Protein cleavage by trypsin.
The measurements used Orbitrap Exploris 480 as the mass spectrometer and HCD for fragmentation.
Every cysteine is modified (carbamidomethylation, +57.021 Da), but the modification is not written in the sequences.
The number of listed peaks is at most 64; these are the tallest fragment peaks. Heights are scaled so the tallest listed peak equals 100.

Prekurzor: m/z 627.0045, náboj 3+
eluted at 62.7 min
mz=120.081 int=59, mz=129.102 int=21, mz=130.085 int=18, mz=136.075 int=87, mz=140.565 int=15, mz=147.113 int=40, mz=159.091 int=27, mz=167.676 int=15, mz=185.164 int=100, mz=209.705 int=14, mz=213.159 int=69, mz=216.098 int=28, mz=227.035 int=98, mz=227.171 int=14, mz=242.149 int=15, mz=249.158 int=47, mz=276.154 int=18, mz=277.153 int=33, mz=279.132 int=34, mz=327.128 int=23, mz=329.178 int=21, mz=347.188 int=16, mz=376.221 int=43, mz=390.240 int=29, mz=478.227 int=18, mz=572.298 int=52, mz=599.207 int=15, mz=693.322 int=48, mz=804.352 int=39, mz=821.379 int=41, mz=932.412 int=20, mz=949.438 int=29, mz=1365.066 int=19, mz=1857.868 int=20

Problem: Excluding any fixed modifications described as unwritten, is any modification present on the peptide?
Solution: No modification to report.

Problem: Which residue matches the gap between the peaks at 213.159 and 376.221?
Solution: With a residue mass of 163.063, tyrosine (Y) matches the gap of 163.062.

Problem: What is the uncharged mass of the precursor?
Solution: Mass (neutral) 1877.992 Da, computed as (m/z − 1.00728) × 3.

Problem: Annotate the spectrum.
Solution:
147.113,y1 +K
276.154,y2 +E
347.188,y3 +A
478.227,y4 +M
693.322,y6 +SQ
821.379,y7 +Q
949.438,y8 +Q
213.159,b2 +VL
376.221,b3 +Y
129.102,y1-H2O
130.085,y1-NH3
329.178,y3-H2O
804.352,y7-NH3
932.412,y8-NH3
185.164,a2
216.098,int(SQ)
242.149,int(QL)
249.158,int(LY-CO)
277.153,int(LY)
390.240,int(LYL)
136.075,Y immonium

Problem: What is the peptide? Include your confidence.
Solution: VLYLLSQLQQSQMAEK
ID confidence: 0.99

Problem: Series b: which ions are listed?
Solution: b2 and b3.

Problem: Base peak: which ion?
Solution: At m/z 185.164: a2, corresponding to the first 2 residues (VL), charge 1+, minus CO.